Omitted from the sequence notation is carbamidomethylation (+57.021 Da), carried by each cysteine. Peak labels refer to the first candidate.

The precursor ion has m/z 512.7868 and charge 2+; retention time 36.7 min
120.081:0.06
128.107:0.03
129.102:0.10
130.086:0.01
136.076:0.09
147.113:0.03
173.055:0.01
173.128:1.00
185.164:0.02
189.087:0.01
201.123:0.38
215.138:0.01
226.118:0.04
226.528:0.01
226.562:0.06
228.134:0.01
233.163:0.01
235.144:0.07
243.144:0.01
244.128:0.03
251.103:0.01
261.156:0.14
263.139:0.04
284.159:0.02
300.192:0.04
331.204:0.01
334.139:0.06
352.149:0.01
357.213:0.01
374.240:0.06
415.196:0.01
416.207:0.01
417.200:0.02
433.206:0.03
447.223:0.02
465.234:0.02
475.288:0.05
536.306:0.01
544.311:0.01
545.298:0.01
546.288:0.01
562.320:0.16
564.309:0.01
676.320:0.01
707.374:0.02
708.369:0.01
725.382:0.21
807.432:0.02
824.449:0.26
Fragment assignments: 147.113 y1 +K | 261.156 y2 +N | 374.240 y3 +L | 475.288 y4 +T | 562.320 y5 +S | 725.382 y6 +Y | 824.449 y7 +V | 201.123 b2 +SI | 300.192 b3 +V | 129.102 y1-H2O | 130.086 y1-NH3 | 243.144 y2-H2O | 244.128 y2-NH3 | 357.213 y3-NH3 | 544.311 y5-H2O | 545.298 y5-NH3 | 707.374 y6-H2O | 173.128 a2 | 189.087 int(ST) | 215.138 int(TL) | 228.134 int(LN) | 235.144 int(VY-CO) | 251.103 int(YS) | 263.139 int(VY) | 334.139 int(YST-H2O) | 352.149 int(YST) | 465.234 int(YSTL) | 136.076 imm(Y)
Likeliest peptide: SIVYSTLNK
Estimated probability: 99%
Elemental formula: C46H77N11O15; Precursor mass error: -1.0 ppm; Backbone bonds with an ion: 7 of 8; Species: Fervidobacterium pennivorans; Observed mass: 1023.559 Da

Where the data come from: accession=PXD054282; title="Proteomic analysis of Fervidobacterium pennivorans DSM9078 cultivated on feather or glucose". The biological source of the sample is Fervidobacterium pennivorans DSM 9078. Sample details: strain: DSM 9078; genome: CP003260. The digest was prepared with trypsin. Spectra from Orbitrap Exploris 480.